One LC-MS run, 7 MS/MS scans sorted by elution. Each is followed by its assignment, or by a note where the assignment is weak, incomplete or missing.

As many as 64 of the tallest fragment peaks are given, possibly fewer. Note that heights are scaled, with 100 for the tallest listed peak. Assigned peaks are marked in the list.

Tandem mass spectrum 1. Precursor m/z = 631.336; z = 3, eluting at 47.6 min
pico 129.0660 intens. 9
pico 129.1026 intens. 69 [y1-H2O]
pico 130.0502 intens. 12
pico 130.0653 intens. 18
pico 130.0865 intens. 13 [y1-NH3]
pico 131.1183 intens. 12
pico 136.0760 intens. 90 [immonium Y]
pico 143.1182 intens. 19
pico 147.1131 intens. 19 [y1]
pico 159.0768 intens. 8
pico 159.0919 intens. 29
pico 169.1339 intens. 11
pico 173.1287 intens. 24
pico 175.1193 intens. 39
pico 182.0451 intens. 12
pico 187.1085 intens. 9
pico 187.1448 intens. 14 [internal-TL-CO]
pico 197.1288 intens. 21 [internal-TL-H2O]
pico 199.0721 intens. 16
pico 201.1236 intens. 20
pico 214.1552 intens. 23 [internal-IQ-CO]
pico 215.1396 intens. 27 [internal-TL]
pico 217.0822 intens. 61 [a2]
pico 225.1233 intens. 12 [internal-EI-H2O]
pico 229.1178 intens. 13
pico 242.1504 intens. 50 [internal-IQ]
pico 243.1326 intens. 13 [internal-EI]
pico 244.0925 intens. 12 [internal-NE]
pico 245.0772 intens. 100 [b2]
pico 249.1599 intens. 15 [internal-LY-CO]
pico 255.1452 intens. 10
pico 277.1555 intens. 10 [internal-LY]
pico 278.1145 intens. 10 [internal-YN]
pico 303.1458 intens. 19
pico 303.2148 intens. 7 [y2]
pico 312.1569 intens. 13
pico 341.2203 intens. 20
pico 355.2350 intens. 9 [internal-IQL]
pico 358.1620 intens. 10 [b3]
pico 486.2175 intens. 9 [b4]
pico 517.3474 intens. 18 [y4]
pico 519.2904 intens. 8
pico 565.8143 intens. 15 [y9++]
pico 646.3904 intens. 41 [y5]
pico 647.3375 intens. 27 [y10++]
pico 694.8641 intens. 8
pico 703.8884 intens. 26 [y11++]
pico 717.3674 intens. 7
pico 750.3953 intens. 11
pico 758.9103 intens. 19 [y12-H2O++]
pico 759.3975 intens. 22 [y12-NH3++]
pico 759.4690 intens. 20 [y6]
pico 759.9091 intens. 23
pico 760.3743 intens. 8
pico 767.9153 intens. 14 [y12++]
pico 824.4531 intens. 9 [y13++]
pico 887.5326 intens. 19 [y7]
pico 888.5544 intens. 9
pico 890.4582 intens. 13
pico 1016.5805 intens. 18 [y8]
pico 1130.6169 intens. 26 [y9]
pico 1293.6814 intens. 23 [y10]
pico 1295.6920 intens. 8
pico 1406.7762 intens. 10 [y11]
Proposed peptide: DEIQLYNEQIETLRK (prob. 0.99)
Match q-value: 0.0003
Organism: Homo sapiens
Termini: one end was not made by the enzyme

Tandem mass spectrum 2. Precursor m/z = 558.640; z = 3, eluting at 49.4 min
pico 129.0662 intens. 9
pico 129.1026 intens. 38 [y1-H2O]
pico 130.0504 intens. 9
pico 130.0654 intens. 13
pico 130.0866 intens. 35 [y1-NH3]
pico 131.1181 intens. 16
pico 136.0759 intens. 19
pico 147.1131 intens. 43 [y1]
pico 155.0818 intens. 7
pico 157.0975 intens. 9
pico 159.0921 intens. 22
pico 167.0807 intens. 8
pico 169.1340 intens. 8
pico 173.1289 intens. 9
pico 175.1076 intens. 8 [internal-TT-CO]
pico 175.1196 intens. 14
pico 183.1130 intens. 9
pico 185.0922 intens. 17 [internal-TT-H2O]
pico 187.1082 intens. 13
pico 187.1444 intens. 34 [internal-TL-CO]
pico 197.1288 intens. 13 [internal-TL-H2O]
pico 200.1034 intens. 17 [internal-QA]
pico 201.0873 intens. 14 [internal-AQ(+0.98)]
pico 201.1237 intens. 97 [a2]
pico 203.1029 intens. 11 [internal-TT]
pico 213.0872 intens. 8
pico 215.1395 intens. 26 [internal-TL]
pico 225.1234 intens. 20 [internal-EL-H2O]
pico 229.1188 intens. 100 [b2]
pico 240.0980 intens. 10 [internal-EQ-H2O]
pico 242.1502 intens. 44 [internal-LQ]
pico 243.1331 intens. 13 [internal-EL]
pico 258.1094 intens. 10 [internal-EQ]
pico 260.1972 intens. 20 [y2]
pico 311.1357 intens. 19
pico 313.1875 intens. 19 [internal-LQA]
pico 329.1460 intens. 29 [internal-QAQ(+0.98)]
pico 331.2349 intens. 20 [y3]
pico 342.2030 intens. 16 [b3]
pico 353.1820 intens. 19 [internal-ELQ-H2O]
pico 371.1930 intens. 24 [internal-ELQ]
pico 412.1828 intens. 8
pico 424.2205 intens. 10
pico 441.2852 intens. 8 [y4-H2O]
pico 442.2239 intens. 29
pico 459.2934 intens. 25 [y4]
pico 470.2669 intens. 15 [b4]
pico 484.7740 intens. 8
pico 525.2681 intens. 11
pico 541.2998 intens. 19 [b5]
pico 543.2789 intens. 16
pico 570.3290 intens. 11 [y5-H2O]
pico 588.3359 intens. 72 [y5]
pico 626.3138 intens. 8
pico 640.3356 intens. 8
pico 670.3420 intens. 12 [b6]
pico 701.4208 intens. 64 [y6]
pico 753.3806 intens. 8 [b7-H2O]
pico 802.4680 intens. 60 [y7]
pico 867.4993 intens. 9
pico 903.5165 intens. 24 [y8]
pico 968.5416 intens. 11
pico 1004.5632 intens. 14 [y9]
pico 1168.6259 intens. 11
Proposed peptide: VELQAQ(+0.98)TTTLEQAIK (prob. 0.95)
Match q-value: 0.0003
Organism: Homo sapiens

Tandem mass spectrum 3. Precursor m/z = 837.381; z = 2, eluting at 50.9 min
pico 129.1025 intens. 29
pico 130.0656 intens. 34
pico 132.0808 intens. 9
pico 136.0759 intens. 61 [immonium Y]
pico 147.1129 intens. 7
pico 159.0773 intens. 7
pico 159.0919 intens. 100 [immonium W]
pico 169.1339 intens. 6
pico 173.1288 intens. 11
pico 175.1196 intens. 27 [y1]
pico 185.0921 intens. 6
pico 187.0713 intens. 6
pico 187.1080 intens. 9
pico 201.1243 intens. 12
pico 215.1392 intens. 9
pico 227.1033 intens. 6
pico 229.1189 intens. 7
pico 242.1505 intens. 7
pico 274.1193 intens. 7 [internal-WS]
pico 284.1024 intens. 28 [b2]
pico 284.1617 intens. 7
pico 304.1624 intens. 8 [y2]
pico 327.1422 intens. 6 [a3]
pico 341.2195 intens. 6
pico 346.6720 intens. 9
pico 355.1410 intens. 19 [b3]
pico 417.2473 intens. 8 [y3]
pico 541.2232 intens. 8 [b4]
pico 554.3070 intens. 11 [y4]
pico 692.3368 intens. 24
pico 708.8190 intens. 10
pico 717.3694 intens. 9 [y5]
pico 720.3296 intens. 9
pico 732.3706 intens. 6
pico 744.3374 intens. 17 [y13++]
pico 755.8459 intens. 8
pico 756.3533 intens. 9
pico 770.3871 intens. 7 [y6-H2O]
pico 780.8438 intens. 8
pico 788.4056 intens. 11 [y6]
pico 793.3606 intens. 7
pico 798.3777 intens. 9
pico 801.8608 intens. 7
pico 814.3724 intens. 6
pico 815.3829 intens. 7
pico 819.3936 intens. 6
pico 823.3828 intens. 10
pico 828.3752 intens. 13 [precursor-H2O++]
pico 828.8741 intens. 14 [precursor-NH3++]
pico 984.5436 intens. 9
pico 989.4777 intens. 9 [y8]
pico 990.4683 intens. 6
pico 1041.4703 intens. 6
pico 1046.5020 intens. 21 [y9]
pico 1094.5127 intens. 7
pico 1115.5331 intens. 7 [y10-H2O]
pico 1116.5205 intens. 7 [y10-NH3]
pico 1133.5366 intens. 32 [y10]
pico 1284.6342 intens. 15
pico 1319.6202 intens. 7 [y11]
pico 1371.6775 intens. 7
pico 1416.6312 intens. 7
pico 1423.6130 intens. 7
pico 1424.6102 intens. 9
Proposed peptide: WD(-18.01)AWSGSNAYHIER (prob. 0.90)
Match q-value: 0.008
Organism: Homo sapiens

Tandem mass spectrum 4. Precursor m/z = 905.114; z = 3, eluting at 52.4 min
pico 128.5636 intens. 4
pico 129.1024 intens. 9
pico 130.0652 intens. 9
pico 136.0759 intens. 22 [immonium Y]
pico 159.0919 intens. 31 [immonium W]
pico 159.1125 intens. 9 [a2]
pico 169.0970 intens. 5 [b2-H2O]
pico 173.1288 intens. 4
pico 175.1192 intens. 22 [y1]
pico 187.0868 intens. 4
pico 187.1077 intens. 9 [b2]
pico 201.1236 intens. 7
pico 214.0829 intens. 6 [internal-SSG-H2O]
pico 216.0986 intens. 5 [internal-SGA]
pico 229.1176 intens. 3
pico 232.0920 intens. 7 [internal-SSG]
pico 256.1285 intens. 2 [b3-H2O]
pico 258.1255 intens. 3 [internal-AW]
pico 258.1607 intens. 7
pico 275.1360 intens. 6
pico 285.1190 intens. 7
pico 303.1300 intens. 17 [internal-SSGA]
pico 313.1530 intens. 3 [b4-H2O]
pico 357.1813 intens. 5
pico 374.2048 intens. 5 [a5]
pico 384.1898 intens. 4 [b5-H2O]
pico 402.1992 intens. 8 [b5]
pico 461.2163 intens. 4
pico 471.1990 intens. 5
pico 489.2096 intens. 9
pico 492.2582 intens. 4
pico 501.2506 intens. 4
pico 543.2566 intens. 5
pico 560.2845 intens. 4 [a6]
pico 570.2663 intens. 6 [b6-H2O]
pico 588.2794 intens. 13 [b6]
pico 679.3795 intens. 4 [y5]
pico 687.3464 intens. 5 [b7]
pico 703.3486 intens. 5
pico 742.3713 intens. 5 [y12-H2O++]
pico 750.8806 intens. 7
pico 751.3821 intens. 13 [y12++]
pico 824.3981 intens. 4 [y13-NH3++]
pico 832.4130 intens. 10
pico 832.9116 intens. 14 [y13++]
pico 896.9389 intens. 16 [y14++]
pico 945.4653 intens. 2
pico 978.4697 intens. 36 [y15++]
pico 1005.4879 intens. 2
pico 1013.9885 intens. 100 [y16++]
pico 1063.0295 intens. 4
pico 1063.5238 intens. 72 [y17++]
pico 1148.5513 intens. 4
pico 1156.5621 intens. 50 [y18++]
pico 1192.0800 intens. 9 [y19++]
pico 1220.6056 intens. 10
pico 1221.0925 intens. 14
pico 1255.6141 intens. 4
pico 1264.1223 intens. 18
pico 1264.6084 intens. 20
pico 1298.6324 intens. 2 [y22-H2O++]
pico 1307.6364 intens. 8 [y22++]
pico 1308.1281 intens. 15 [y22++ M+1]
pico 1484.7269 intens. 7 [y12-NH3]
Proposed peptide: VSSGAWVAYQYPGYRGYQ(+0.98)YVLER (prob. 0.90)
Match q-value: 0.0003
Organism: Homo sapiens

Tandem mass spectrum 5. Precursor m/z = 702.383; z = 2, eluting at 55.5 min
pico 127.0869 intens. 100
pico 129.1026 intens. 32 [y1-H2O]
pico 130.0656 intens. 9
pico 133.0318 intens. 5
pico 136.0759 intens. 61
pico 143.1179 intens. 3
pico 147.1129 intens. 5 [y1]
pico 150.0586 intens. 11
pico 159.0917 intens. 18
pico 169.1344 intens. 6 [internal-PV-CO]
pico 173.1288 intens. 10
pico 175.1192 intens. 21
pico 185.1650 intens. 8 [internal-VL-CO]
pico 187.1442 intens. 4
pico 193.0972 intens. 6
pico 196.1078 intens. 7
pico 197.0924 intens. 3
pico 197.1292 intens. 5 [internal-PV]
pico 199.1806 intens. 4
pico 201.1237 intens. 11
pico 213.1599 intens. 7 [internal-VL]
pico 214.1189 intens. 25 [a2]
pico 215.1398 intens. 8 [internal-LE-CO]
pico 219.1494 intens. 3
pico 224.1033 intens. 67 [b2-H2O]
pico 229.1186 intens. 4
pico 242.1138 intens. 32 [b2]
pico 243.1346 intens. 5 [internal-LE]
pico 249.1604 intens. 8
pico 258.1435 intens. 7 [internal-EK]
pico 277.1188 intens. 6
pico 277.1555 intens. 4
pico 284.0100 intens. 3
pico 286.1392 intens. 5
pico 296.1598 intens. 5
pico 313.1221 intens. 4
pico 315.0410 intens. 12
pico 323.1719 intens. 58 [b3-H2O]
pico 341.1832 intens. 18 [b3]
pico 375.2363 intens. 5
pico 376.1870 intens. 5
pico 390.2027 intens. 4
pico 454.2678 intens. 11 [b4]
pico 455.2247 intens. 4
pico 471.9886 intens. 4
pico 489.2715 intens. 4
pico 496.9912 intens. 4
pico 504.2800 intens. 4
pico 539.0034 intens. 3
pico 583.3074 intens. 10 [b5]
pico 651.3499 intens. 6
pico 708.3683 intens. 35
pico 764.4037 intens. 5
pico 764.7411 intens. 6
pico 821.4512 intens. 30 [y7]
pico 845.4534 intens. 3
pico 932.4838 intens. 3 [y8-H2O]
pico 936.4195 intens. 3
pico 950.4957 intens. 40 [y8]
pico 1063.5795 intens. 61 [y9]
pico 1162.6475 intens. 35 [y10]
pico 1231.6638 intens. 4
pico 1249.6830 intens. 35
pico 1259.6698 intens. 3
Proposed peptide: (+57.02)-SPVLEKSSM(+15.99)PKK (prob. 0.35)

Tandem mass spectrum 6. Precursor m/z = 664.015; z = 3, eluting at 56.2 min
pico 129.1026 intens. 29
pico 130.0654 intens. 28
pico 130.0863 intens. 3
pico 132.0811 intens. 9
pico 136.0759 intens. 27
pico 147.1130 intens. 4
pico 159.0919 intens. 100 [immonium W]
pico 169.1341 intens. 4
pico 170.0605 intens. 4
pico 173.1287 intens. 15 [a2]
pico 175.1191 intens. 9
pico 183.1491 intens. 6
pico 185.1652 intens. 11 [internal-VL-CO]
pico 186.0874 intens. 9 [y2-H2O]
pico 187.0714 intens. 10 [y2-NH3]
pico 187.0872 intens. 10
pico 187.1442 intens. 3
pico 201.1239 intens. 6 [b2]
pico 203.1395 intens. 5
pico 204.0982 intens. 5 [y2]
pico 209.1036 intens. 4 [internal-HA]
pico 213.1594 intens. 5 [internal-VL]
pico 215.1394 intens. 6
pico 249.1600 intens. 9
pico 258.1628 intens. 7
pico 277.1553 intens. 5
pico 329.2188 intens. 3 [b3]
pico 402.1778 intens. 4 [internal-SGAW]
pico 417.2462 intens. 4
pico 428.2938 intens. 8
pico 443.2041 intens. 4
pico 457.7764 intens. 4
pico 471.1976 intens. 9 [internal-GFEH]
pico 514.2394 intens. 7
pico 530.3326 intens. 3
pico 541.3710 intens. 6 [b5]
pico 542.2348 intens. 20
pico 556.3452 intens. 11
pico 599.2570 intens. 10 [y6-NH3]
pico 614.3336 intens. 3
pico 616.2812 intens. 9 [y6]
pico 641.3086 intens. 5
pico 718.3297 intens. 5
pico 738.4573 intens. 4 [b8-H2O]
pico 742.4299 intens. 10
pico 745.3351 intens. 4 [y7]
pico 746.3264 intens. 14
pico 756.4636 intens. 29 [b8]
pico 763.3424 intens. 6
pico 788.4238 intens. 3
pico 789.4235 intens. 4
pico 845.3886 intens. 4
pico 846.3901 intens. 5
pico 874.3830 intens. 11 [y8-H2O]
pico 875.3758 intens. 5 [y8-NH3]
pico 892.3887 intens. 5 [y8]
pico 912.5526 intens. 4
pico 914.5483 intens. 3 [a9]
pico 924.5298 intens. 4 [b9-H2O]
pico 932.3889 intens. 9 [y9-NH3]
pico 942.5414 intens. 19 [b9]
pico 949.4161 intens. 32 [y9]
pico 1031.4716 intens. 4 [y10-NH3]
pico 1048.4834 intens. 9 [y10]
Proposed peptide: SLKVLSGAWVGFEHAGFQG (prob. 0.99)
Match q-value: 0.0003
Organism: Homo sapiens
Termini: one end was not made by the enzyme

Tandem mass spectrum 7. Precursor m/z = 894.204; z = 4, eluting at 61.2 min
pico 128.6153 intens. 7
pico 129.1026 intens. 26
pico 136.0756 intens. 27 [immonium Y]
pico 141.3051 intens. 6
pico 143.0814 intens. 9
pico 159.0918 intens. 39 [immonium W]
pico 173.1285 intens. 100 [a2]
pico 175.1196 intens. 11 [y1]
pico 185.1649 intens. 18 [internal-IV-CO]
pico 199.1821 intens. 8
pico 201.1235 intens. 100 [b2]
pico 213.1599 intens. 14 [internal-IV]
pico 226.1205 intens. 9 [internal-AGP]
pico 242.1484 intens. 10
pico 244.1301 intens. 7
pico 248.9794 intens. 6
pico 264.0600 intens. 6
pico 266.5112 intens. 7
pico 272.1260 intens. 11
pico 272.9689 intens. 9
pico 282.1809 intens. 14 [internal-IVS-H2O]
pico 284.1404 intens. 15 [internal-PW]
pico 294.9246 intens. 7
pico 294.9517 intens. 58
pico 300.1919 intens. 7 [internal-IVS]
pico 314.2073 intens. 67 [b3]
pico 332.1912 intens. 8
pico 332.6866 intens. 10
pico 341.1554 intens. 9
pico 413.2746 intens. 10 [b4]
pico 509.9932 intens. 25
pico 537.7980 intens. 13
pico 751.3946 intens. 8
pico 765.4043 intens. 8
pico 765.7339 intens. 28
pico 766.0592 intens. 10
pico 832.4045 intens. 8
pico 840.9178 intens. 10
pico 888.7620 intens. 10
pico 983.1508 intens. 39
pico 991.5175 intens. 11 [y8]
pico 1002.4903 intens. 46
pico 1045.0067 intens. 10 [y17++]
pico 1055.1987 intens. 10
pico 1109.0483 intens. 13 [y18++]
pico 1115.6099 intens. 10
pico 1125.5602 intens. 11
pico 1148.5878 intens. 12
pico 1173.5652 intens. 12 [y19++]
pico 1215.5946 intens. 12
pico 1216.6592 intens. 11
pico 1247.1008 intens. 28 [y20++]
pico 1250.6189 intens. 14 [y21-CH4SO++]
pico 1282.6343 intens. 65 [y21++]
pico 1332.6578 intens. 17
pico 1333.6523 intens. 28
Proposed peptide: SIIVSAGPWVAFEQSNFRGEM(+15.99)FILEKGEYPR (prob. 0.35)

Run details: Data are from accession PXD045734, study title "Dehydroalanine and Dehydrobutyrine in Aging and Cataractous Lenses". This one is from Homo sapiens. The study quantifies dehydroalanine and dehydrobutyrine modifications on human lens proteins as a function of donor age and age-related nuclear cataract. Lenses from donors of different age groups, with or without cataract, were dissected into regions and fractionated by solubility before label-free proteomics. The sample: material: lens fiber cells; extract: urea-insoluble fraction; lens region: inner nucleus. The proteins were cleaved with trypsin. Run on Q Exactive, fragmented with HCD.